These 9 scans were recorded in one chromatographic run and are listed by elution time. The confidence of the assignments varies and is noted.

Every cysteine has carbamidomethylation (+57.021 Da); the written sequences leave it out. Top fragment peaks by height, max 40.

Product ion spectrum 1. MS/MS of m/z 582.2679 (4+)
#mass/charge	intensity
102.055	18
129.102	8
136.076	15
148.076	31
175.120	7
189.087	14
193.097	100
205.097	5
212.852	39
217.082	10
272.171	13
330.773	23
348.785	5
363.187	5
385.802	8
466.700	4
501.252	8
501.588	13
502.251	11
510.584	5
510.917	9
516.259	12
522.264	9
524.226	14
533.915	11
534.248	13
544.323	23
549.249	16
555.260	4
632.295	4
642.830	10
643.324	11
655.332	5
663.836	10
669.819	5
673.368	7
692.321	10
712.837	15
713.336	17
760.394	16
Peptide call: SESHRKS[+79.9663]LGSTEGESESRPGK with an M+1 precursor
Probability: 0.55
Other contenders: SES[+79.9663]HRKSLGSTEGESESRPGK with an M+1 precursor (0.15); SESHRKSLGS[+79.9663]TEGESESRPGK with an M+1 precursor (0.10)
The doubt is over which residue is modified.
Fragment annotation (best match):
102.055,imm. E
129.102,y1-18
189.087,a2
217.082,b2
363.187,b6(2+)
544.323,y5
632.295,y12(2+)
669.819,b13-98(2+)
673.368,y6
760.394,y7

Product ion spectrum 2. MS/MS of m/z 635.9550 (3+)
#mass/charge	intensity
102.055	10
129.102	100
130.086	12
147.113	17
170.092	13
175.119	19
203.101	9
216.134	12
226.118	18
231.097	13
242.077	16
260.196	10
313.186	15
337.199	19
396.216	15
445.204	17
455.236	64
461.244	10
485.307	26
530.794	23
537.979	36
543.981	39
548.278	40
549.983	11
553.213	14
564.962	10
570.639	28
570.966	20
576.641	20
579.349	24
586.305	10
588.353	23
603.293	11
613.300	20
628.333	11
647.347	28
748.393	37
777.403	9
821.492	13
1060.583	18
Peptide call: TS[+79.9663]DTETEPSKTVSTANR with an M+2 precursor
Probability: 0.45
Other contenders: TSDT[+79.9663]ETEPSKTVSTANR with an M+2 precursor (0.20); TSDTET[+79.9663]EPSKTVSTANR with an M+2 precursor (0.10); T[+79.9663]SDTETEPSKTVSTANR with an M+2 precursor (0.10)
The doubt is over which residue is modified.
Species: Homo sapiens
Fragment annotation (best match):
102.055,imm. E
175.119,y1
313.186,internal PSK
461.244,y4
530.794,y10(2+)
548.278,y5
586.305,y11-18(2+)
647.347,y6
748.393,y7
1060.583,y10

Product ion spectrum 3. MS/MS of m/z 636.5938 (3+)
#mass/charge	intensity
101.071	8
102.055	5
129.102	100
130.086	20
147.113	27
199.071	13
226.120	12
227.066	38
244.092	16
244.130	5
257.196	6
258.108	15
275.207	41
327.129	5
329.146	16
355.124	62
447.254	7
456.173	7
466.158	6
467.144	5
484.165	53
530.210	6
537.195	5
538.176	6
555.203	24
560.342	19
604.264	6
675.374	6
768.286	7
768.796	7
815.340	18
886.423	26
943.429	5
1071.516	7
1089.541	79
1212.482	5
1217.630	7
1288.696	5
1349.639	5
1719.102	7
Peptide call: KKCASSES[+79.9663]DSDENQNK with an M+1 precursor
Probability: 0.10
Other contenders: KKCASSESDS[+79.9663]DENQNK with an M+1 precursor (0.10); KKCASS[+79.9663]ESDSDENQNK with an M+1 precursor (0.10); KKCAS[+79.9663]SESDSDENQNK with an M+1 precursor (0.10)
The doubt is over which residue is modified.
Fragment annotation (best match):
101.071,imm. Q
102.055,imm. E
129.102,b2(2+)
130.086,y1-17
147.113,y1
244.130,y2-17
257.196,b2
537.195,b9(2+)

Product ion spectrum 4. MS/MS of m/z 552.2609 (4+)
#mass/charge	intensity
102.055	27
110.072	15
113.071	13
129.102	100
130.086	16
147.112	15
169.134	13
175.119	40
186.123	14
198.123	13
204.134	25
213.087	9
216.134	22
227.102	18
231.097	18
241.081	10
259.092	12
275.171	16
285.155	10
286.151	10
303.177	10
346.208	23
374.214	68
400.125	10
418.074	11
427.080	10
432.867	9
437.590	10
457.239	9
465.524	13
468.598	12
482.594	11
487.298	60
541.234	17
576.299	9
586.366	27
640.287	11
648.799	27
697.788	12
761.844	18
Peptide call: EEITVQQVHEET[+79.9663]ANTIQR with an M+1 precursor
Probability: 0.25
Other contenders: EEIT[+79.9663]VQQVHEETANTIQR with an M+1 precursor (0.20); EEITVQQVHEETANT[+79.9663]IQR with an M+1 precursor (0.15)
The doubt is over which residue is modified.
Fragment annotation (best match):
102.055,a1
110.072,imm. H
175.119,y1
231.097,a2
241.081,b2-18
259.092,b2
286.151,y2-17
303.177,y2

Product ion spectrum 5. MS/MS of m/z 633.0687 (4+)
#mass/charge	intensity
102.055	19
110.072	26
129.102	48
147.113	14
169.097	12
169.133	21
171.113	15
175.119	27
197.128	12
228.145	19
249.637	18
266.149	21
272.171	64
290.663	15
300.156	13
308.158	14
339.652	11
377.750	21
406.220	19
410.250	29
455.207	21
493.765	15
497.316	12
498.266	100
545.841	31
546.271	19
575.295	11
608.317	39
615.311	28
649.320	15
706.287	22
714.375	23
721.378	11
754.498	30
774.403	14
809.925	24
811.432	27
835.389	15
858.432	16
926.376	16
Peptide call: HLRGQEHKYLLGDAPVS[+79.9663]PSSQK with an M+2 precursor
Probability: 0.75
Other contenders: HLRGQEHKYLLGDAPVSPS[+79.9663]SQK with an M+2 precursor (0.10); HLRGQEHKYLLGDAPVSPSS[+79.9663]QK with an M+2 precursor (0.05)
The doubt is over which residue is modified.
Species: Homo sapiens
Fragment annotation (best match):
102.055,imm. E
110.072,imm. H
129.102,y1-18
147.113,y1
308.158,y6-98(2+)
406.220,y8-98(2+)
455.207,y8(2+)
493.765,b8(2+)
575.295,b9(2+)
615.311,y6-98
714.375,y7-98
721.378,b6
774.403,b13(2+)
809.925,b14(2+)
811.432,y8-98
858.432,b7

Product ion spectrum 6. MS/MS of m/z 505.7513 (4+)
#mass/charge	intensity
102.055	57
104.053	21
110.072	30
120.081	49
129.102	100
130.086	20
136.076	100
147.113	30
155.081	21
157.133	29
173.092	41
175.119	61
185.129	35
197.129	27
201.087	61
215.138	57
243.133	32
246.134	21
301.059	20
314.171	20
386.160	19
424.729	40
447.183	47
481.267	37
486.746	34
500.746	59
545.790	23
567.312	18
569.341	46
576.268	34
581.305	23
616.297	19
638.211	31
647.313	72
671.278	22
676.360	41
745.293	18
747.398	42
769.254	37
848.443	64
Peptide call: KTGS[+79.9663]YGALAEITASKEGQK with an M+1 precursor
Probability: 0.65
Other contenders: KT[+79.9663]GSYGALAEITASKEGQK with an M+1 precursor (0.30)
The doubt is over which residue is modified.
Species: Homo sapiens
Fragment annotation (best match):
102.055,imm. E
129.102,y1-18
130.086,y1-17
136.076,imm. Y
147.113,y1
314.171,internal LAE
424.729,y8(2+)
481.267,y9(2+)
545.790,y10(2+)
576.268,b6-98
581.305,y11(2+)
647.313,b7-98
676.360,y6
745.293,b7
747.398,y7
848.443,y8

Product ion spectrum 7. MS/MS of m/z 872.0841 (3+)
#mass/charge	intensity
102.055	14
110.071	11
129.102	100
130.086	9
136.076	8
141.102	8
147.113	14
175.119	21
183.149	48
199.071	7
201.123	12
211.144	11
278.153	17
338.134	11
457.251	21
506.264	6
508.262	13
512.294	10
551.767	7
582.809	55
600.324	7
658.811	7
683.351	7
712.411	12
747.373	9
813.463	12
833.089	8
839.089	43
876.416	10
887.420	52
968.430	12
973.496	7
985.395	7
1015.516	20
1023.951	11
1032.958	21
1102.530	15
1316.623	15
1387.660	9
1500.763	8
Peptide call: RQVQSLTCEVDALKGT[+79.9663]NESLER with an M+1 precursor
Probability: 0.95
Explained intensity: 42%; Species: Homo sapiens; Order taken from the database: R1-Q4, S5-L6, V10-D11, G15-T16, N17-E21
Fragment annotation:
102.055,imm. E
175.119,y1
508.262,y9-98(2+)
512.294,b4
551.767,b9(2+)
600.324,y11-98(2+)
658.811,b11(2+)
712.411,b6
747.373,y6
813.463,b7
839.089,p-98(3+)
887.420,y8-98
973.496,b8
985.395,y8
1015.516,y9-98
1102.530,b9
1316.623,b11
1387.660,b12
1500.763,b13

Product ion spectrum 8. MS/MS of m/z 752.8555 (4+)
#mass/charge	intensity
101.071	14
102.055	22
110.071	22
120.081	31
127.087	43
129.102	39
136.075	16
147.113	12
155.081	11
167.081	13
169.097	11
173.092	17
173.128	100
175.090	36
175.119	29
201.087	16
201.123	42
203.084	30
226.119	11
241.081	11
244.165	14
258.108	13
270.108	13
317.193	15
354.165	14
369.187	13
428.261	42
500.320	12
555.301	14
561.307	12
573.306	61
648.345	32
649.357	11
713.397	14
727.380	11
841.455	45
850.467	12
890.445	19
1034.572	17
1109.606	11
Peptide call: QELANS[+79.9663]SDATLPDRPLSPPLT[+79.9663]APPTMK with an M+1 precursor
Probability: 0.25
Other contenders: QELANSS[+79.9663]DATLPDRPLSPPLT[+79.9663]APPTMK with an M+1 precursor (0.20); QELANSSDATLPDRPLS[+79.9663]PPLT[+79.9663]APPTMK with an M+1 precursor (0.20); QELANSSDAT[+79.9663]LPDRPLSPPLT[+79.9663]APPTMK with an M+1 precursor (0.15)
The doubt is over which residue is modified.
Fragment annotation (best match):
101.071,a1
102.055,imm. E
129.102,y1-18
147.113,y1
241.081,b2-17
258.108,b2
354.165,b3-17
369.187,internal PDR
555.301,y5-18
561.307,y11-98(2+)
573.306,y5
727.380,y7-98
850.467,y16-98(2+)
890.445,y16-18(2+)
1034.572,y10-98

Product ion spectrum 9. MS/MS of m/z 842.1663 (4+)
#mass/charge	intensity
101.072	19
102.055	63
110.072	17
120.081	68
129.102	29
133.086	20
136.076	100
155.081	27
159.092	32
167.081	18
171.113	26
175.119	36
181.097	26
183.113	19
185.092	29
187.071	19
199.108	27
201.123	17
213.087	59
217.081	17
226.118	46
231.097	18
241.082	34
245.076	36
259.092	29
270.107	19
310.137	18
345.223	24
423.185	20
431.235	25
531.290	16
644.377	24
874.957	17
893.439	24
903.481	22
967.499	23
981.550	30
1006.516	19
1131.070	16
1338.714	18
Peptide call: S[+79.9663]PLTAASPGELPTEGAGPDVVEDISHLLADVAR with an M+1 precursor
Probability: 0.45
Other contenders: SPLTAAS[+79.9663]PGELPTEGAGPDVVEDISHLLADVAR with an M+1 precursor (0.35); SPLT[+79.9663]AASPGELPTEGAGPDVVEDISHLLADVAR with an M+1 precursor (0.10)
The doubt is over which residue is modified.
Species: Homo sapiens
Fragment annotation (best match):
102.055,imm. E
110.072,imm. H
167.081,b2-98
175.119,y1
226.118,internal AGP
270.107,internal GPD
345.223,y3
531.290,y5
644.377,y6
874.957,y16(2+)
893.439,b10-98
903.481,y17(2+)
967.499,y19(2+)
981.550,y9
1006.516,b11-98
1131.070,y22(2+)
1338.714,y12

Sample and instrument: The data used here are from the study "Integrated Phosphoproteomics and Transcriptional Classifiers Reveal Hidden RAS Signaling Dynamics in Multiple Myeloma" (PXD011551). Origin (species): Homo sapiens. Conditions of this sample: health: multiple myeloma; strain: AMO-1; extract: phosphopeptide enrichment (Fe3+-IMAC). The digest was prepared with trypsin. Tandem mass spectra were obtained on Q Exactive Plus by means of HCD fragmentation.